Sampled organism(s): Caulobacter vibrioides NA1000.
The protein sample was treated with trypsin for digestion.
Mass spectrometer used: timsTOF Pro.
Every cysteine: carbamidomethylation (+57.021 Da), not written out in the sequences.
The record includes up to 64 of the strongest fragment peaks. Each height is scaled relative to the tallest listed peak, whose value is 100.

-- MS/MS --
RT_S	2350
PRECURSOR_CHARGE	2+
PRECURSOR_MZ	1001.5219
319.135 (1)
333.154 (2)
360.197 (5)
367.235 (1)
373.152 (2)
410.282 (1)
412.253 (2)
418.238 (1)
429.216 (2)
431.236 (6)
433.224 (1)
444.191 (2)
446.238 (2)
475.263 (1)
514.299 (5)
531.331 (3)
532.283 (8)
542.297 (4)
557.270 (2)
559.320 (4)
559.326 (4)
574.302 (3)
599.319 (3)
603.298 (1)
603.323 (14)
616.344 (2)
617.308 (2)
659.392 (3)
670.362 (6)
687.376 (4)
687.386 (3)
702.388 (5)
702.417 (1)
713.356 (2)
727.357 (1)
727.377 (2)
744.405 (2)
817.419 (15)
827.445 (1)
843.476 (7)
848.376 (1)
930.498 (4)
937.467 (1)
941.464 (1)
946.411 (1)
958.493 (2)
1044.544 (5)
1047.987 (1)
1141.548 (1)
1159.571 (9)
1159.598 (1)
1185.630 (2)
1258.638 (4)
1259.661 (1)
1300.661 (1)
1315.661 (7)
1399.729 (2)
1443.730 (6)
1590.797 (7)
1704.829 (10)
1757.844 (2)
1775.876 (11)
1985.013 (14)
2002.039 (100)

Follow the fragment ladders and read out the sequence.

Taking the precursor at m/z 1001.5219 with its charge of 2+, we get a neutral mass of 2001.029 Da.

We read the y series from the C-terminus, starting from water plus a proton (19.018):
y? 360.197: +341.179 = a gap, not read here
y? 431.236: +71.039 = A
y? 532.283: +101.047 = T
y? 603.323: +71.040 = A
y? 702.388: +99.065 = V
y? 817.419: +115.031 = D
y? 930.498: +113.079 = L/I
y? 1044.544: +114.046 = N
y? 1159.571: +115.027 = D
y? 1258.638: +99.067 = V
y? 1315.661: +57.023 = G
y? 1443.730: +128.069 = a gap (could be Q, or A + G, in either order)
y? 1590.797: +147.067 = F
y? 1704.829: +114.032 = N
y? 1775.876: +71.047 = A
Between the last y ion and the whole peptide (MH+): 226.16 = a mass that would fit L/I + L/I

In the b series, reading runs from the N-terminus and begins at a proton (1.007):
b? 412.253: +411.246 = a gap, not read here
b? 559.326: +147.073 = F
b? 616.344: +57.018 = G
b? 687.386: +71.042 = A
b? 744.405: +57.019 = G
b? 843.476: +99.071 = V
b? 958.493: +115.017 = D
b? 1185.630: +227.137 = a gap (could be A + R, or L/I + N, or Q + V, in either order)
b? 1300.661: +115.031 = D
b? 1399.729: +99.068 = V

These singly charged ions give only part of the sequence: (226.16 Da)ANFGAGVDNLDVATA(341.179 Da). Any L could be I.

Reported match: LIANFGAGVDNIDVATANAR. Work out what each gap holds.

LI accounts for the 226.16 gap (calc. 226.168).
NAR accounts for the 341.179 gap (calc. 341.181).
Total: 2001.028 Da calculated, 2001.029 Da from the precursor.

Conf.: 0.99
Interpreted peaks: internal-ANF at 333.154, y3 at 360.197, b4 at 412.253, y4 at 431.236, internal-IANF at 446.238, a5 at 531.331, y5 at 532.283, b5-NH3 at 542.297, b5 at 559.326, b6-NH3 at 599.319, y6 at 603.323, b6 at 616.344, a7 at 659.392, b7-NH3 at 670.362, b7 at 687.386, y7 at 702.388, y15-H2O++ at 713.356, b8-NH3 at 727.377, b8 at 744.405, y8 at 817.419, b9 at 843.476, y9 at 930.498, b10-NH3 at 941.464, b10 at 958.493, y10 at 1044.544, y11-H2O at 1141.548, y11 at 1159.571, b12 at 1185.630, y12 at 1258.638, b13 at 1300.661, y13 at 1315.661, b14 at 1399.729, y15 at 1443.730, y16 at 1590.797, y17 at 1704.829, y18-H2O at 1757.844, y18 at 1775.876, prec at 2002.039